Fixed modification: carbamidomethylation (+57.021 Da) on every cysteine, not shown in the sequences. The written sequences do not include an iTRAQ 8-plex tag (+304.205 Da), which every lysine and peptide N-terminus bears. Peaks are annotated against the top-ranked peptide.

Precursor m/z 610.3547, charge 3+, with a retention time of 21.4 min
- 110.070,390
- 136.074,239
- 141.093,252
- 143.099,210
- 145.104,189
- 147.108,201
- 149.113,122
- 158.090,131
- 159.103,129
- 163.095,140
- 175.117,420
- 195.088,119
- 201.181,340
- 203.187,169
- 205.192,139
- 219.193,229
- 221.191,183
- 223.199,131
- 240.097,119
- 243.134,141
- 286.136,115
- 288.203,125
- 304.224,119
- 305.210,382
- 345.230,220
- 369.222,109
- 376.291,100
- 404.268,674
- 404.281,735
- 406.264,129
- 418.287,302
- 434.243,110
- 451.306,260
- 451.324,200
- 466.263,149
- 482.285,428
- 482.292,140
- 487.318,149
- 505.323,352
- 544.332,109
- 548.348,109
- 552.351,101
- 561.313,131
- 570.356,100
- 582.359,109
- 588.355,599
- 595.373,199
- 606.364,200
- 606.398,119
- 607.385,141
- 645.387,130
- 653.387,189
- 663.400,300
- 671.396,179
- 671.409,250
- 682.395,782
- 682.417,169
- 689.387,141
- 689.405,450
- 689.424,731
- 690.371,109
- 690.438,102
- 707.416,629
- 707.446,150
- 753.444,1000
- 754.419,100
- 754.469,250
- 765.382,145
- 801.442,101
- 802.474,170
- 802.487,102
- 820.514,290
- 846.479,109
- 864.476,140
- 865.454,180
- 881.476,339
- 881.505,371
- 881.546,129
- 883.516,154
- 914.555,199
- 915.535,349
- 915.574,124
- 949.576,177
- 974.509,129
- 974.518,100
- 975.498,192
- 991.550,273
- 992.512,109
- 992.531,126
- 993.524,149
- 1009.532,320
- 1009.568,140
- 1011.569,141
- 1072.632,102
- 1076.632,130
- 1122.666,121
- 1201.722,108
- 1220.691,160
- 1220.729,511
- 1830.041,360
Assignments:
110.07 Imm-H
158.09 y1-NH3
175.12 y1
288.20 y2
345.23 y3
376.29 a1
404.28 b1
482.29 y4
487.32 b2-H2O
505.32 b2
588.36 b3-H2O
595.37 y5
682.40 y6
689.41 b4-H2O
707.42 b4
753.44 y7
802.49 b5-H2O
820.51 b5
864.48 y8-NH3
881.51 y8
991.55 y9-H2O
992.53 y9-NH3
1009.57 y9
1076.63 b7
Peptide call: VTTTLQQASIHGLR (confident, 99%)
Modifications: only the fixed ones; Calculated mass: 1828.0473 Da; Measured neutral mass: 1828.042 Da

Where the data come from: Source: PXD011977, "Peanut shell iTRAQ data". The sample material stems from Arachis hypogaea. Sample details: run type: fraction series; material: shell; extract: high-pH reversed-phase peptide fraction; itraq channels: mixed treatment conditions. The proteins were cleaved with trypsin. Mass spectrometer used: TripleTOF 5600.